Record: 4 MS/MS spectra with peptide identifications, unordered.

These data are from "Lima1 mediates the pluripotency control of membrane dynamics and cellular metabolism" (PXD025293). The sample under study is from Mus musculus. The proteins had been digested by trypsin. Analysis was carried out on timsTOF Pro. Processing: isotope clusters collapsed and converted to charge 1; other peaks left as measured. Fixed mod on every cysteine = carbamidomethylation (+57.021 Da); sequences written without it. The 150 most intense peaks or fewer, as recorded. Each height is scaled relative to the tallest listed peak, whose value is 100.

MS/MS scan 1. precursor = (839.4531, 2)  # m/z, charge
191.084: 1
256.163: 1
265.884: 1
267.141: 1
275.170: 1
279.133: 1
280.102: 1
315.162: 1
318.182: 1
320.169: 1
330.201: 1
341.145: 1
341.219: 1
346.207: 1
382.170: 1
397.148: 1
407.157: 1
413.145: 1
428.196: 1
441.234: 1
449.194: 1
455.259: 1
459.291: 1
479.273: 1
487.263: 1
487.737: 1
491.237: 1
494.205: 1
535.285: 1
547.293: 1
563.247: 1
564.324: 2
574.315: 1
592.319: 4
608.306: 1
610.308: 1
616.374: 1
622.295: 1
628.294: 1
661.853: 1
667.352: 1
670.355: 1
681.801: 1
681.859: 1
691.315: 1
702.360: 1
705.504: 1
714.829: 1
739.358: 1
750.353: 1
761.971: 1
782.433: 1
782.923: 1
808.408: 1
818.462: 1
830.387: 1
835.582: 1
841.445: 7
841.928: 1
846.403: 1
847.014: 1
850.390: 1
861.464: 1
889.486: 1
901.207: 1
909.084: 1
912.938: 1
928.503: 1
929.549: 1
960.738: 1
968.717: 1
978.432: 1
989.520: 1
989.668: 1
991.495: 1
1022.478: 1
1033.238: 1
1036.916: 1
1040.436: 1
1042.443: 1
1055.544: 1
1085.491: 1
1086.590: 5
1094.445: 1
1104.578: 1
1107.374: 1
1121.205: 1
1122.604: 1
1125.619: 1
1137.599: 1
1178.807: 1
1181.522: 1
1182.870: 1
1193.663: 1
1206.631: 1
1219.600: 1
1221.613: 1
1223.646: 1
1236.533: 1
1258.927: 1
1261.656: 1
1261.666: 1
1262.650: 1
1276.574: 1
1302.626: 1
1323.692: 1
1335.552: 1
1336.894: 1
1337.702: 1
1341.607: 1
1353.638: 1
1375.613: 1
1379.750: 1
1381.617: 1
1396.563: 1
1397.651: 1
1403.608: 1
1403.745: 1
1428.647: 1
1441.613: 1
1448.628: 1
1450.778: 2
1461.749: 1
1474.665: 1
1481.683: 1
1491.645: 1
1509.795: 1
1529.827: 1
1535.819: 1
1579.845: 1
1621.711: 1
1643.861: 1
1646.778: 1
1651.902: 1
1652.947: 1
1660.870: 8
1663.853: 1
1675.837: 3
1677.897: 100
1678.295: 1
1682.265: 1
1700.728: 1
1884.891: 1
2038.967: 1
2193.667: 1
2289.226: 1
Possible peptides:
- NLLNHPTANSGASILR 0.90
Precursor mass error: -2.5 ppm | Matched intensity: 66% | Neutral mass: 1676.892 Da
Peak identities: b3 = 341.219, b4 = 455.259, y11-NH3 2+ = 535.285, a5 = 564.324, b5-H2O = 574.315, b5 = 592.319, y6 = 616.374, y15 2+ = 782.433, b8 = 861.464, y11 = 1086.590, y12-NH3 = 1206.631, y12 = 1223.646, y13 = 1337.702, y14 = 1450.778, p = 1677.897

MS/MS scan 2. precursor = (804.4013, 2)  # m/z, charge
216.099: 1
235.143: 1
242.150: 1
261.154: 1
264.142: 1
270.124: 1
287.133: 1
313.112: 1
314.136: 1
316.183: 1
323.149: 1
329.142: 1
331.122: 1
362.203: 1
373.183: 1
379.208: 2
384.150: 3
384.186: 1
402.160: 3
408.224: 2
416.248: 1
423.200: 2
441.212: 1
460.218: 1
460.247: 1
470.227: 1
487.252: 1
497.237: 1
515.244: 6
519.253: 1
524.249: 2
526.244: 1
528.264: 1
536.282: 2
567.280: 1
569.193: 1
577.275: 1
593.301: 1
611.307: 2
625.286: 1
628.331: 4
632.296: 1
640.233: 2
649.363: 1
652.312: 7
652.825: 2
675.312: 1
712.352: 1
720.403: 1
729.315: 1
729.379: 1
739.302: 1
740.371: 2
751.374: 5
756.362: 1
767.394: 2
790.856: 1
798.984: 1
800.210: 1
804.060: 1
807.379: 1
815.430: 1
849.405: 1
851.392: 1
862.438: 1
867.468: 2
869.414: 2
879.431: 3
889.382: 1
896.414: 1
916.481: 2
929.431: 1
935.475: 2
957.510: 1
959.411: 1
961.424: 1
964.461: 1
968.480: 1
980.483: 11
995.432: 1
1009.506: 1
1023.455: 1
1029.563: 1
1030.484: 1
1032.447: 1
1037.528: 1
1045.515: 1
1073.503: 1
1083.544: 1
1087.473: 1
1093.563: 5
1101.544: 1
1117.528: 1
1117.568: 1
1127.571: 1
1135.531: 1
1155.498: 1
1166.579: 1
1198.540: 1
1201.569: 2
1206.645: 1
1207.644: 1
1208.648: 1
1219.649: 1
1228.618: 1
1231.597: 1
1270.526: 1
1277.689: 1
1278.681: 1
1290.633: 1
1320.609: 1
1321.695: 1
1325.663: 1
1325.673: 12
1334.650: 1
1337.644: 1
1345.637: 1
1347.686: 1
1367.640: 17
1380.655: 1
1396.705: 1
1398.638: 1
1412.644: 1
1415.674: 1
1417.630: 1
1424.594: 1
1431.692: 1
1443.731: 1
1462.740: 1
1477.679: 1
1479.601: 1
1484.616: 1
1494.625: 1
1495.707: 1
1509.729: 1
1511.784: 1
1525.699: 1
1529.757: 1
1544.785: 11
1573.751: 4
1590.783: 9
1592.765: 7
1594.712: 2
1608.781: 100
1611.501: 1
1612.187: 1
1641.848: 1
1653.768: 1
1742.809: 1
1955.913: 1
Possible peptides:
- DNTALLTQVQTTM[Oxidation]R 0.99
Precursor mass error: -6.5 ppm | Matched intensity: 20% | Neutral mass: 1606.788 Da
Peak identities: internal NTA = 287.133, b3-H2O = 313.112, b3 = 331.122, b4-H2O = 384.150, b4 = 402.160, y3 = 423.200, y4-CH4SO = 460.247, a5 = 487.252, b5-H2O = 497.237, b5 = 515.244, y4 = 524.249, b6-NH3 = 611.307, b6 = 628.331, y5 = 652.312, b7-NH3 = 712.352, b7 = 729.379, y6 = 751.374, y7-CH4SO = 815.430, y7 = 879.431, y8-CH4SO = 916.481, y8 = 980.483, y9-CH4SO = 1029.563, y9 = 1093.563, y10 = 1206.645, y10 isotope = 1207.644, y10 2nd isotope = 1208.648, y11 = 1277.689, b13-H2O = 1415.674

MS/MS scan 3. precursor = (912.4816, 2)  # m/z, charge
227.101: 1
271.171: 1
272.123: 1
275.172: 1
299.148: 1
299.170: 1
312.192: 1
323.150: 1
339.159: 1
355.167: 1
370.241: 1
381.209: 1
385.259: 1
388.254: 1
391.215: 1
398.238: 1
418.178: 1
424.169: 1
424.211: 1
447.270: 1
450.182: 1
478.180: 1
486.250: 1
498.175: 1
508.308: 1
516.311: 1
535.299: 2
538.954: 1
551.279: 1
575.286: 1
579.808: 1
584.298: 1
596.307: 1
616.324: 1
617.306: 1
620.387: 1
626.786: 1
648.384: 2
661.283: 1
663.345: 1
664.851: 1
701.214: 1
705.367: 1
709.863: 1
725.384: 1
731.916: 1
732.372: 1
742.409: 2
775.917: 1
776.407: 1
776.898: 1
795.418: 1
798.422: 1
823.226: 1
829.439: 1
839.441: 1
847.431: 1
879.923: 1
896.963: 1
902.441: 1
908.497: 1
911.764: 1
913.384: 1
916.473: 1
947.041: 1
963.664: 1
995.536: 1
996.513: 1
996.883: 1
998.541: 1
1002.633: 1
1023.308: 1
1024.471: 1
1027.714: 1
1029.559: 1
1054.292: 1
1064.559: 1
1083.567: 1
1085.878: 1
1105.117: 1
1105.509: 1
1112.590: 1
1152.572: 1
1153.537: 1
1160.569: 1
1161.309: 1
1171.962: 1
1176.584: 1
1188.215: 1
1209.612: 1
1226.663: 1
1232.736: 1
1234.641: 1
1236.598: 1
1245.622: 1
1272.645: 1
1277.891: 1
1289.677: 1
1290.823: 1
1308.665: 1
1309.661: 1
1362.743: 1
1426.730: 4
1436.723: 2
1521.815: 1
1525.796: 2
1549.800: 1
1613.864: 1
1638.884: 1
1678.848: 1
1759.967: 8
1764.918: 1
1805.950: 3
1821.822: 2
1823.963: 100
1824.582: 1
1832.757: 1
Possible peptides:
- ANIVHLM[Oxidation]LSSPEQIQK 0.90
Precursor mass error: -6.8 ppm | Matched intensity: 83% | Neutral mass: 1822.949 Da
Peak identities: y2 = 275.172, b3 = 299.170, b4-NH3 = 381.209, y3 = 388.254, b4 = 398.238, y4 = 516.311, b5 = 535.299, a6 = 620.387, b6 = 648.384, y12-NH3 2+ = 705.367, b13-H2O 2+ = 709.863, y6-NH3 = 725.384, y6 = 742.409, b7 = 795.418, y7 = 829.439, b15 2+ = 839.441, b8 = 908.497, y8 = 916.473, b9 = 995.536, y9 = 1029.559, b10-H2O = 1064.559, y10-CH4SO = 1112.590, y10 = 1176.584, y11-NH3 = 1272.645, y11 = 1289.677, b12 = 1308.665, b12 isotope = 1309.661, y12-CH4SO = 1362.743, y12 = 1426.730, b13 = 1436.723, a14 = 1521.815, y13 = 1525.796, b14 = 1549.800, b15-CH4SO = 1613.864, y14 = 1638.884, p = 1823.963

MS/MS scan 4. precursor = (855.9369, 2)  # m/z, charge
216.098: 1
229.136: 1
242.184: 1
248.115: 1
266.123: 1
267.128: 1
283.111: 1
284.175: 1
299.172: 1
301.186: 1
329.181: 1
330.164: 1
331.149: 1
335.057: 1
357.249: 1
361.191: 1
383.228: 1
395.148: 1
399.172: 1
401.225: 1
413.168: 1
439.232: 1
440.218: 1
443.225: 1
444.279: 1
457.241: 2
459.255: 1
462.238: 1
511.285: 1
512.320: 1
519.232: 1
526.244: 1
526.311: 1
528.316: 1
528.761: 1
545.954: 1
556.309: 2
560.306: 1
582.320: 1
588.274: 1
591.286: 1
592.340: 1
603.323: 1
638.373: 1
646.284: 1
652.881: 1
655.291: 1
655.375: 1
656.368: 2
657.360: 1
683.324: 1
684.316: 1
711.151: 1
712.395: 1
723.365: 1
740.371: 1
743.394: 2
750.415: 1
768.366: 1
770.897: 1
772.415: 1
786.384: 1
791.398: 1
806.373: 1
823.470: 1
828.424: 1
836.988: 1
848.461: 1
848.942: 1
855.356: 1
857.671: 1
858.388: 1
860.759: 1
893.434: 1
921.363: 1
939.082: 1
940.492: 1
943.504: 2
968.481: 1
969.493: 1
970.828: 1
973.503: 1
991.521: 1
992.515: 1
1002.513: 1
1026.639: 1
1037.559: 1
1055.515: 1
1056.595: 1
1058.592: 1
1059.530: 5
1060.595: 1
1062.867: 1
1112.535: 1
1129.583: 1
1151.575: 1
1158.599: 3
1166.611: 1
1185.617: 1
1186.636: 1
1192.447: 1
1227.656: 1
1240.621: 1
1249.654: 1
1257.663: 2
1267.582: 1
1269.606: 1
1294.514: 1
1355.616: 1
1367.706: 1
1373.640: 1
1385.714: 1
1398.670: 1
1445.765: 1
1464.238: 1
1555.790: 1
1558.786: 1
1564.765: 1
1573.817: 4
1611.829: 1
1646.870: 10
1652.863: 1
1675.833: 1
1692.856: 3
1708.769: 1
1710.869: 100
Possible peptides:
- HQM[Oxidation]LEISLSPDSPLK 0.90
Precursor mass error: -3.8 ppm | Matched intensity: 67% | Neutral mass: 1709.859 Da
Peak identities: y2-H2O = 242.184, b2-H2O = 248.115, b2 = 266.123, y3 = 357.249, b3-H2O = 395.148, b3 = 413.168, y4 = 444.279, b4 = 526.244, b5-CH4SO = 591.286, b5 = 655.291, y6 = 656.368, a6 = 740.371, y7 = 743.394, b6 = 768.366, a8 = 940.492, y9 = 943.504, b8 = 968.481, b9-CH4SO = 991.521, b9 = 1055.515, y10 = 1056.595, y11 = 1185.617, b11 = 1267.582, y13 = 1445.765, y14-H2O = 1555.790, b14 = 1564.765, y14 = 1573.817, p = 1710.869